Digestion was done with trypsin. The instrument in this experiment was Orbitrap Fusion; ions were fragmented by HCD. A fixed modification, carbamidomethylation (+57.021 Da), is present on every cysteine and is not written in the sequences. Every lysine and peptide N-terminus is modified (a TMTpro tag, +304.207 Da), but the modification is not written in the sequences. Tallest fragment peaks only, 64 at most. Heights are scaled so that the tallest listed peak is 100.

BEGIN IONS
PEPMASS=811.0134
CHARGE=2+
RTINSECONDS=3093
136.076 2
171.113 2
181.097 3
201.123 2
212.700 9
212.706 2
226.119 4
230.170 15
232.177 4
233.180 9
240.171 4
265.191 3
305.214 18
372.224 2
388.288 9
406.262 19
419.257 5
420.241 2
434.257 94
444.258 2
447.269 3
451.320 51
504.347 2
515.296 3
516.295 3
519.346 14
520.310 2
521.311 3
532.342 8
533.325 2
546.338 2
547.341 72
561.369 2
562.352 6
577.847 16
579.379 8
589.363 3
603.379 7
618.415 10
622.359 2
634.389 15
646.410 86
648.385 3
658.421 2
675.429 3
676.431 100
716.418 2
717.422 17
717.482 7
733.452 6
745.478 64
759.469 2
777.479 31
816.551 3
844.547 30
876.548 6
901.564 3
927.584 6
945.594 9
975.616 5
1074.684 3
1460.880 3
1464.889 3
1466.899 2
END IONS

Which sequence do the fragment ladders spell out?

A precursor at m/z 811.0134 with charge 2+ means a neutral mass of 1620.012 Da.

y ions: C-terminus first, starting mass water plus a proton (19.018):
y1 451.320: +432.302 = K(+304.21)
y2 579.379: +128.059 = Q
y3 676.431: +97.052 = P
y4 777.479: +101.048 = T
y5 876.548: +99.069 = V
y6 975.616: +99.068 = V
y7 1074.684: +99.068 = V
Interval from the last y ion to the full peptide (MH+): 546.34 = possibly E + L/I, after taking off the terminal +304.21

Reading the b ions from the N-terminus, with a proton (1.007) as the start:
b1 434.257: +433.250 = E with the terminal +304.21
b2 547.341: +113.084 = L/I
b3 646.410: +99.069 = V
b4 745.478: +99.068 = V
b5 844.547: +99.069 = V
b6 945.594: +101.047 = T
Whole peptide (MH+, less water) minus the last b ion: 657.41 = an unassigned stretch

Matched peptide: EIVVVTPQK. Calculated mass: 1620.011 Da. Caveat: nothing in these steps tells L from I.

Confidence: 99%
Fragment ions: y3 = 676.431, b1 = 434.257, b3 = 646.410, b2 = 547.341, b4 = 745.478, y1 = 451.320, y4 = 777.479, b5 = 844.547, a1 = 406.262, intact tag = 305.214, a2 = 519.346, a3 = 618.415, b6 = 945.594, y2 = 579.379, a4 = 717.482, y5 = 876.548, b6-H2O = 927.584, y2-NH3 = 562.352, y6 = 975.616, internal PQ = 226.119, y7 = 1074.684, a5 = 816.551, y4-H2O = 759.469, internal VT = 201.123, y2-H2O = 561.369, y3-H2O = 658.421